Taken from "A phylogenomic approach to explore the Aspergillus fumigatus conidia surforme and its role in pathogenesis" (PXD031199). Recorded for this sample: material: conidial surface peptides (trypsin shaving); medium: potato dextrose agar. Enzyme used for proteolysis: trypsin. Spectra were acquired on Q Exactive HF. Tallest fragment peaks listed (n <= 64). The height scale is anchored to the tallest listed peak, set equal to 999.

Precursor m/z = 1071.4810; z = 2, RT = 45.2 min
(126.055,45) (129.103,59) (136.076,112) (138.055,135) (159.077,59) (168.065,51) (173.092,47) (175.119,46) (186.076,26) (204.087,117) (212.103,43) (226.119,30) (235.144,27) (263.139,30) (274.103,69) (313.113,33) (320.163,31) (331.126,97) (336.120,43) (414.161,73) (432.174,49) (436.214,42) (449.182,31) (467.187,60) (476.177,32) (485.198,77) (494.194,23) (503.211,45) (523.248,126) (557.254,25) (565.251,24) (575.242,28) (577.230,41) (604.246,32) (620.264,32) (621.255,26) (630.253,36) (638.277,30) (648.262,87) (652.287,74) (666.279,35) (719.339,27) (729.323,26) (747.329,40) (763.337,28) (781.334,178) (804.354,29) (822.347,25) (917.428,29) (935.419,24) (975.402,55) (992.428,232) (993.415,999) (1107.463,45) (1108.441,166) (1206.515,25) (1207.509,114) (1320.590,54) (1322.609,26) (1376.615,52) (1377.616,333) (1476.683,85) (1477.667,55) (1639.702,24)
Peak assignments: 175.119 (y1 +R), 436.214 (y4 +SSS), 523.248 (y5 +S), 652.287 (y6 +E), 781.334 (y7 +E), 993.415 (y9 +PN[Deamidated]), 1108.441 (y10 +D), 1207.509 (y11 +V), 1320.590 (y12 +L), 1377.616 (y13 +G), 1476.683 (y14 +V), 173.092 (b2 +AT), 503.211 (b6), 666.279 (b7 +Y), 975.402 (y9-H2O), 212.103 (b3-H2O), 485.198 (b6-H2O), 648.262 (b7-H2O), 747.329 (b8-H2O), 804.354 (b9-H2O), 917.428 (b10-H2O), 638.277 (a7), 159.077 (TG internal), 235.144 (YV-CO internal), 263.139 (YV internal), 274.103 (TGD internal), 320.163 (YVG internal), 331.126 (GTGD internal), 336.120 (GDY internal), 136.076 (imm. Y)
Peptide matches:
#1 ATGTGDYVGLVDPN[Deamidated]EESSSSR	0.98
PTMs: deamidation on N14; Mass error: +3.6 ppm; Backbone bonds with an ion: 13 of 20; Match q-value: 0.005; Precursor neutral mass: 2140.947 Da